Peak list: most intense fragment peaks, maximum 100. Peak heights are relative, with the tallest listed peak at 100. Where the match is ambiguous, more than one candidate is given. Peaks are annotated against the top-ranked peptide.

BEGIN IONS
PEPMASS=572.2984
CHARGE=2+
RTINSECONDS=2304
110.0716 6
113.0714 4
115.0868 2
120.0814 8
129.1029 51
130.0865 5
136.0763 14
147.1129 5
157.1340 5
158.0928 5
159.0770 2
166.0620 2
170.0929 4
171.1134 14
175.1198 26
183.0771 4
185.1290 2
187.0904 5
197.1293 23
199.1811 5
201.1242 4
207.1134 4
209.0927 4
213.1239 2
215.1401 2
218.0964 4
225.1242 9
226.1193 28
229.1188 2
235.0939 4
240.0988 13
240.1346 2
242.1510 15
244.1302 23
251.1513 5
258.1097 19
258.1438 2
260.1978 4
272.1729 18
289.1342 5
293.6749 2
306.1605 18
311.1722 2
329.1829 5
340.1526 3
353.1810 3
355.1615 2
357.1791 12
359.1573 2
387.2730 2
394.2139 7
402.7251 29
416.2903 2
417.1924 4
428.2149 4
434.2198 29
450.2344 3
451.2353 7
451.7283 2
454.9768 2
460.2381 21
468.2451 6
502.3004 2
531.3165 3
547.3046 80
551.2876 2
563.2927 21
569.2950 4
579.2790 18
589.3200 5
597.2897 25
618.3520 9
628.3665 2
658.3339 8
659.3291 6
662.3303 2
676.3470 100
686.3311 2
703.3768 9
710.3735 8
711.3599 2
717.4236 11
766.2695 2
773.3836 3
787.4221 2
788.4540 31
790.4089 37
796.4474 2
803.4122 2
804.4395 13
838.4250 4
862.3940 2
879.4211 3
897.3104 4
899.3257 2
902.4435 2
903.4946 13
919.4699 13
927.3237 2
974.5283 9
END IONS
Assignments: 158.0928 -> y1-NH3 | 175.1198 -> y1 | 197.1293 -> a2 | 201.1242 -> ID-CO internal | 207.1134 -> b2-H2O | 225.1242 -> b2 | 229.1188 -> ID internal | 240.1346 -> KE-H2O internal | 242.1510 -> LQ internal | 244.1302 -> DK internal | 258.1438 -> KE internal | 289.1342 -> y2-NH3 | 306.1605 -> y2 | 340.1526 -> b3 | 394.2139 -> y6-NH3^2 | 402.7251 -> y6^2 | 417.1924 -> y3-NH3 | 434.2198 -> y3 | 450.2344 -> b4-H2O | 451.2353 -> y7-H2O^2 | 451.7283 -> y7-NH3^2 | 460.2381 -> y7^2 | 468.2451 -> b4 | 547.3046 -> y4 | 563.2927 -> prec-H2O^2 | 569.2950 -> a5 | 579.2790 -> b5-H2O | 597.2897 -> b5 | 658.3339 -> y5-H2O | 676.3470 -> y5 | 710.3735 -> b6 | 787.4221 -> y6-NH3 | 804.4395 -> y6 | 902.4435 -> y7-NH3 | 919.4699 -> y7
Ranked matches:
#1 [Gln->pyro-Glu]-QIDKELQMR - 99%
Modifications: cyclisation to pyroglutamate on the N-terminus | Molecular formula: C48H82N14O16S | Calculated mass: 1142.5754 Da | Precursor error: +6.0 ppm | Backbone bonds with an ion: 7 of 8 | From protein: Rhophilin-1 (RHPN1, Q8TCX5) | Species: Homo sapiens | Measured neutral mass: 1142.582 Da | Order not fixed by the main ion series: Q1-I2

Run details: Material from Homo sapiens was analysed. Precursor fragmentation: HCD.